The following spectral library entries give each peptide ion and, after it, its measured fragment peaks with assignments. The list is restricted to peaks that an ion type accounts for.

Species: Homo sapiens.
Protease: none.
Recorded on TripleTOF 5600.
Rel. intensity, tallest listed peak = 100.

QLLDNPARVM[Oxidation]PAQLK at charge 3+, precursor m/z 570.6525
129.102:56.1 [y1-H2O]
147.113:21.2 [y1]
214.152:57.6 [a2]
224.143:24.7 [b2-H2O]
260.195:24.0 [y2]
338.210:40.9 [b3-NH3]
452.255:29.9 [b4-H2O]
556.350:30.0 [y5]
678.359:25.6 [y12(2+)]
773.414:20.5 [b14-H2O(2+)]
1126.648:93.3 [y10]
1176.693:33.1 [y11-CH4SO]
1240.673:89.7 [y11]
1304.700:18.0 [b12-H2O]
1305.680:16.7 [b12-NH3]
1338.693:23.3 [y12-NH3]
1355.691:48.6 [y12]
1404.797:36.9 [y13-CH4SO]
1468.804:60.8 [y13]
1709.940:100.0 [precursor]
Reliability: 99%